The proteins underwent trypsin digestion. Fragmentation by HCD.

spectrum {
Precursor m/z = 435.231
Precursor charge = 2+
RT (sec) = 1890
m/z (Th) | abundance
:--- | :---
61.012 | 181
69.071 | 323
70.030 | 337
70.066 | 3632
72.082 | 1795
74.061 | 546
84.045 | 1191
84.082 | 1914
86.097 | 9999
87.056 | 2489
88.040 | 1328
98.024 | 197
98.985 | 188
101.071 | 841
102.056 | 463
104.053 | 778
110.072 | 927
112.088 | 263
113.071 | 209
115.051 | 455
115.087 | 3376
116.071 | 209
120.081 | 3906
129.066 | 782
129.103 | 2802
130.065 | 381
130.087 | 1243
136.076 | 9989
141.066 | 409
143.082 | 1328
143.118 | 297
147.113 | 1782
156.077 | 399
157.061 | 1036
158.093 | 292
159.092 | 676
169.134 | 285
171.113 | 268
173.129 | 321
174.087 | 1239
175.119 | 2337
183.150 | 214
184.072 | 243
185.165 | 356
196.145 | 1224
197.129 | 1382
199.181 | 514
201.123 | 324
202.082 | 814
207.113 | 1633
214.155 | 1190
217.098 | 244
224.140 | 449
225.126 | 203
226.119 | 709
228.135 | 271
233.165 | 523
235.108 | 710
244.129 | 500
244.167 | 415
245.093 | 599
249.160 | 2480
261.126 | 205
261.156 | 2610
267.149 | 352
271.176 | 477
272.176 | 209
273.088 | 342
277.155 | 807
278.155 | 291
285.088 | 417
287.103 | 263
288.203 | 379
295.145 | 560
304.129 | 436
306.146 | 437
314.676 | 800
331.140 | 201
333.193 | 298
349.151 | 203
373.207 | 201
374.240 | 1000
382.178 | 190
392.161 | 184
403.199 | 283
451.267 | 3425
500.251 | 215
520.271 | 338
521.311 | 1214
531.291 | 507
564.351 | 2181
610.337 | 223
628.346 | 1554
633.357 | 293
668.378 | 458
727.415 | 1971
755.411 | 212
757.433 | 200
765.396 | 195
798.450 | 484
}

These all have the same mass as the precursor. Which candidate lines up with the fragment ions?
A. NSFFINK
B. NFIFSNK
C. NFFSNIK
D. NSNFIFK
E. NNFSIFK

Pick A, NSFFINK. Looking at matched b and y ions, we get 8 for A, 3 for B, 3 for C, 4 for D and 2 for E.

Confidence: 99%
Fragment annotation: Imm-K-NH3 84.082 | Imm-L/I 86.097 | a1 87.056 | Imm-F 120.081 | y1-H2O 129.103 | y1-NH3 130.087 | y1 147.113 | a2 174.087 | b2-H2O 184.072 | b2 202.082 | y2-NH3 244.129 | y2 261.156 | b3-H2O 331.140 | b3 349.151 | y3 374.240 | internal SFF 382.178 | y4 521.311 | y5 668.378 | y6 755.411
Apparently also in the isolation window: AAYIYIR (2+), giving b2 143.082 | y1 175.119 | y2 288.203 | b3 306.146 | y3 451.267 | y4 564.351 | y5 727.415 | y6 798.450